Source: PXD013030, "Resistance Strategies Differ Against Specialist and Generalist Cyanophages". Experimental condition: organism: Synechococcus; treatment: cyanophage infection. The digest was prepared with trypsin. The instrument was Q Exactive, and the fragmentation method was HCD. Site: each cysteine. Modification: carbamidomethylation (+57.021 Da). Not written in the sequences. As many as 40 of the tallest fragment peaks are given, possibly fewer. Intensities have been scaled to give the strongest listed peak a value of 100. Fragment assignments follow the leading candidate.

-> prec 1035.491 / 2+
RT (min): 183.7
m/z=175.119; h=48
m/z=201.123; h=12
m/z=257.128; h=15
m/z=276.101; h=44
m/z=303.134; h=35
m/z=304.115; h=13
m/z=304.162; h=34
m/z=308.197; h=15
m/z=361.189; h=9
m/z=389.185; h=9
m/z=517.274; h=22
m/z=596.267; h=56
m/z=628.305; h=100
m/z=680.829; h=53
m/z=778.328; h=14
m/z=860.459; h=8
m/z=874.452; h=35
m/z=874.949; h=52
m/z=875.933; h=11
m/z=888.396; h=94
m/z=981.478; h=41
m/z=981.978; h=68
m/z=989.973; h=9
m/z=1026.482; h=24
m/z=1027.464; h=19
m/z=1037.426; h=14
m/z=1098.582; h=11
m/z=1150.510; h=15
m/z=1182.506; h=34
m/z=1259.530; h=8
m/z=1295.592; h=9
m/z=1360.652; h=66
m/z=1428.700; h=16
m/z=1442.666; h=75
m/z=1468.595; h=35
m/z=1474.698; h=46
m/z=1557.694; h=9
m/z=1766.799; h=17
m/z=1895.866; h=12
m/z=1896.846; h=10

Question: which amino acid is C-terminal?
Arginine [R].

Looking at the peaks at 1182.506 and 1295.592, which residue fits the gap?
Delta = 113.086; match: leucine or isoleucine (L/I) (residue mass 113.084).

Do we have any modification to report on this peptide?
No.

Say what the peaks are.
175.12 (y1); 304.16 (y2); 596.27 (y4); 1182.51 (y9); 1295.59 (y10); 1442.67 (y11); 1557.69 (y12); 628.31 (b6); 1098.58 (b10); 1474.70 (b13); 1766.80 (b15); 1895.87 (b16); 1026.48 (p-H2O^2)

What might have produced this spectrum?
{"GREGIDFLPLTCDYEER": "99%"}